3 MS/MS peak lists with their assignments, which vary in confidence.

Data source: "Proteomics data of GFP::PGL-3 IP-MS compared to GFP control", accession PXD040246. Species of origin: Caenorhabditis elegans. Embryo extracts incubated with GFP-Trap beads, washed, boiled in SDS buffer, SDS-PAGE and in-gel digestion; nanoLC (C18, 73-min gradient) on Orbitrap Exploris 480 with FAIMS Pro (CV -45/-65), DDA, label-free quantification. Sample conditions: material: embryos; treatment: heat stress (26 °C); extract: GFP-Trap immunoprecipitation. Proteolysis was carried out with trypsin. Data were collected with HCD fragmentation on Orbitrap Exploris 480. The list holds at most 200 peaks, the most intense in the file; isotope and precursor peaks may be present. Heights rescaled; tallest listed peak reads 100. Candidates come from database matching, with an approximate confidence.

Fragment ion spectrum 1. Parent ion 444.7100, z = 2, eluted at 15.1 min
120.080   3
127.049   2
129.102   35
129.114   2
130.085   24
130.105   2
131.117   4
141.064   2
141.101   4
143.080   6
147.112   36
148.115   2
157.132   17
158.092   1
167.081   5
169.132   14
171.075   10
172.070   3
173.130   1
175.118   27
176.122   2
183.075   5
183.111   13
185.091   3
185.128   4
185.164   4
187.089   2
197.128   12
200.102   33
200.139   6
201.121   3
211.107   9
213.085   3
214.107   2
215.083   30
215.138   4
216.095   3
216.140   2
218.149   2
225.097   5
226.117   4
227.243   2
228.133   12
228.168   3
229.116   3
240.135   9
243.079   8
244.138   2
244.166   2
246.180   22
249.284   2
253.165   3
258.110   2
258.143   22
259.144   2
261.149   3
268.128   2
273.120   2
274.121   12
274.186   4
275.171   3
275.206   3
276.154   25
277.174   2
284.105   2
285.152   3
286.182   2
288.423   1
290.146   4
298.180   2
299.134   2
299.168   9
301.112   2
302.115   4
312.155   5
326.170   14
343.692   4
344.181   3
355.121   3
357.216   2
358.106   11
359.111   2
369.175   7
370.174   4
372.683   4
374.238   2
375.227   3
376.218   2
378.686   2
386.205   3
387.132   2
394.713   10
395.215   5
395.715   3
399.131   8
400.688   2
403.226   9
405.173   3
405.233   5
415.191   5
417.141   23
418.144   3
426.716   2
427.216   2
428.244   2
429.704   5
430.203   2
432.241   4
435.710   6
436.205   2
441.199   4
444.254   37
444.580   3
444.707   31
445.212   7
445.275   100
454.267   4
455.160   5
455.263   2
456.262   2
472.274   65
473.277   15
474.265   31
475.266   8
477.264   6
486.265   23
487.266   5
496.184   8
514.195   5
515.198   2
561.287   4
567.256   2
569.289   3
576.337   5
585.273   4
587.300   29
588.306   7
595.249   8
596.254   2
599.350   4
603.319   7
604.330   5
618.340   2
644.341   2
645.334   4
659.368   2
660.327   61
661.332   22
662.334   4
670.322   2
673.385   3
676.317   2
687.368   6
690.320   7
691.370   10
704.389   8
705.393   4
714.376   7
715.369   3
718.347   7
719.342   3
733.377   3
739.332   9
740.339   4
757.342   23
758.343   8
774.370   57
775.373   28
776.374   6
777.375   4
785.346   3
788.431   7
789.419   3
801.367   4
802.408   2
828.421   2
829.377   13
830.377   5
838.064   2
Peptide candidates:
1. ST(-18.01)MDPVEK (65%)
2. S(-18.01)TMDPVEK (25%)
Same sequence; the site is what is uncertain.
Labelled peaks for the first candidate: 147.112 -> y1, 276.154 -> y2, 472.274 -> y4, 587.300 -> y5, 718.347 -> y6, 171.075 -> b2, 302.115 -> b3, 417.141 -> b4, 514.195 -> b5, 129.102 -> y1-H2O, 130.085 -> y1-NH3, 258.143 -> y2-H2O, 357.216 -> y3-H2O, 454.267 -> y4-H2O, 569.289 -> y5-H2O, 285.152 -> y5-H2O^2, 284.105 -> b3-H2O, 399.131 -> b4-H2O, 496.184 -> b5-H2O, 595.249 -> b6-H2O, 143.080 -> a2, 274.121 -> a3, 444.707 -> prec^2, 312.155 -> int DPV, 326.170 -> int PVE, 441.199 -> int DPVE, 130.105 -> y1-H2O M+1, 148.115 -> y1 M+1, 259.144 -> y2-H2O M+1, 418.144 -> b4 M+1, 445.212 -> prec^2 M+1, 473.277 -> y4 M+1, 515.198 -> b5 M+1, 588.306 -> y5 M+1, 596.254 -> b6-H2O M+1

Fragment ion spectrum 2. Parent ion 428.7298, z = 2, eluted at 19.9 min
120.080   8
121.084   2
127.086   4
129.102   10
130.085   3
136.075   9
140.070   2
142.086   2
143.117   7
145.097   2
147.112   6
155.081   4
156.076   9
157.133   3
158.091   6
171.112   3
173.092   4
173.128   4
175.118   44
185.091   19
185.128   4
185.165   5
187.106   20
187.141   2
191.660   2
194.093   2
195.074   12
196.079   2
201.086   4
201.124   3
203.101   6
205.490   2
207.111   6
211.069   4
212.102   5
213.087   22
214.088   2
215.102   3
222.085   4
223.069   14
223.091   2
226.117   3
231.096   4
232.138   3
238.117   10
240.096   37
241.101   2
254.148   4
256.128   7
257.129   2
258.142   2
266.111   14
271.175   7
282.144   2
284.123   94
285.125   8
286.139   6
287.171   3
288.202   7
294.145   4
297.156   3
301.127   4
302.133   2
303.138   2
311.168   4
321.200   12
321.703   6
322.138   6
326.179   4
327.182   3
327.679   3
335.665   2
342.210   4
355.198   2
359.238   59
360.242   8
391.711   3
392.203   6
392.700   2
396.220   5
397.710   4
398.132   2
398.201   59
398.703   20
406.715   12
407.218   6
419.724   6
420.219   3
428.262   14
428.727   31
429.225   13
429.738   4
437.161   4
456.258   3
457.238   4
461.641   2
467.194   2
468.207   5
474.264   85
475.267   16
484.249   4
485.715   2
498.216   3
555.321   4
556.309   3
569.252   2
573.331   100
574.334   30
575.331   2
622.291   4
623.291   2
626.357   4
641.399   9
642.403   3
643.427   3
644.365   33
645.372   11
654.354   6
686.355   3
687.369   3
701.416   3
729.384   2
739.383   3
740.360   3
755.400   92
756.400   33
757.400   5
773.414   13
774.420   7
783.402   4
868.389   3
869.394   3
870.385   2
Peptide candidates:
1. T(-18.01)EAVDALR (80%)
2. TE(-18.01)AVDALR (10%)
Same sequence; the site is what is uncertain.
Labelled peaks for the first candidate: 175.118 -> y1, 288.202 -> y2, 359.238 -> y3, 474.264 -> y4, 573.331 -> y5, 287.171 -> y5^2, 644.365 -> y6, 773.414 -> y7, 213.087 -> b2, 284.123 -> b3, 498.216 -> b5, 569.252 -> b6, 158.091 -> y1-NH3, 271.175 -> y2-NH3, 342.210 -> y3-NH3, 456.258 -> y4-H2O, 457.238 -> y4-NH3, 555.321 -> y5-H2O, 556.309 -> y5-NH3, 626.357 -> y6-H2O, 755.400 -> y7-H2O, 195.074 -> b2-H2O, 266.111 -> b3-H2O, 185.091 -> a2, 256.128 -> a3, 419.724 -> prec-H2O^2, 420.219 -> prec-NH3^2, 428.727 -> prec^2, 143.117 -> int AV-CO, 157.133 -> int AL-CO, 171.112 -> int AV, 173.092 -> int EA-CO, 185.128 -> int AL, 187.106 -> int VD-CO, 201.086 -> int EA, 215.102 -> int VD, 286.139 -> int AVD, 196.079 -> b2-H2O M+1, 214.088 -> b2 M+1, 257.129 -> a3 M+1, 285.125 -> b3 M+1, 360.242 -> y3 M+1, 429.225 -> prec^2 M+1, 475.267 -> y4 M+1, 574.334 -> y5 M+1, 645.372 -> y6 M+1, 756.400 -> y7-H2O M+1, 757.400 -> y7-H2O M+2, 774.420 -> y7 M+1

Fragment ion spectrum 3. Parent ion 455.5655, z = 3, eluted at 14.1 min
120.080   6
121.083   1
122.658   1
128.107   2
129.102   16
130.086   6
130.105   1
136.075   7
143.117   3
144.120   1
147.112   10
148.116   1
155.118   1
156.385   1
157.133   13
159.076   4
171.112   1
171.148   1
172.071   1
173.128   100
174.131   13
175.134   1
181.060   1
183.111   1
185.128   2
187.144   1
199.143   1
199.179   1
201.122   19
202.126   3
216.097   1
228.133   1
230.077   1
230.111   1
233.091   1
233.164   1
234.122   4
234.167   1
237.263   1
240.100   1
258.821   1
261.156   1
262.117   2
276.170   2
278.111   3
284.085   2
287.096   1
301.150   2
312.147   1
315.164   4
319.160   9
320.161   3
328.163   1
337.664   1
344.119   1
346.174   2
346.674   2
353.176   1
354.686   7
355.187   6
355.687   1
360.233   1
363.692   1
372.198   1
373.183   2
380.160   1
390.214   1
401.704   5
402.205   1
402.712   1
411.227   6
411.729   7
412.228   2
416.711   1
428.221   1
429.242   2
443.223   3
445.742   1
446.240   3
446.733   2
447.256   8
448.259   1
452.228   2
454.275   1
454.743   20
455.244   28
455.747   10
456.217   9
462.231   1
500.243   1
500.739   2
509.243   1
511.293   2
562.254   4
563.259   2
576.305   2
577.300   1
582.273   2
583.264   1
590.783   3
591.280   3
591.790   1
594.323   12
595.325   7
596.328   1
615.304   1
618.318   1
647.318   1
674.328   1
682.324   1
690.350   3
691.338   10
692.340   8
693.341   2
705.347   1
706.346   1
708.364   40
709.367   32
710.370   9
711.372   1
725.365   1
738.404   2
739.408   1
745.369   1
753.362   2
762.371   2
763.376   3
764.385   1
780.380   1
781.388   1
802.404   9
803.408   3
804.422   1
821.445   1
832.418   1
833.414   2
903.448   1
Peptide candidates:
1. AIYNTPSEEK(+57.02)R (25%)
2. AIYNTPSE(+57.02)EKR (5%)
3. AIYNTPSEE(+57.02)KR (5%)
Same sequence; the site is what is uncertain.
Labelled peaks for the first candidate: 360.233 -> y2, 618.318 -> y4, 705.347 -> y5, 353.176 -> y5^2, 802.404 -> y6, 401.704 -> y6^2, 903.448 -> y7, 452.228 -> y7^2, 509.243 -> y8^2, 590.783 -> y9^2, 647.318 -> y10^2, 185.128 -> b2, 462.231 -> b4, 301.150 -> y4-NH3^2, 443.223 -> y7-H2O^2, 500.243 -> y8-H2O^2, 500.739 -> y8-NH3^2, 582.273 -> y9-NH3^2, 157.133 -> a2, 136.075 -> Imm-Y, 402.205 -> y6^2 M+1, 591.280 -> y9^2 M+1, 803.408 -> y6 M+1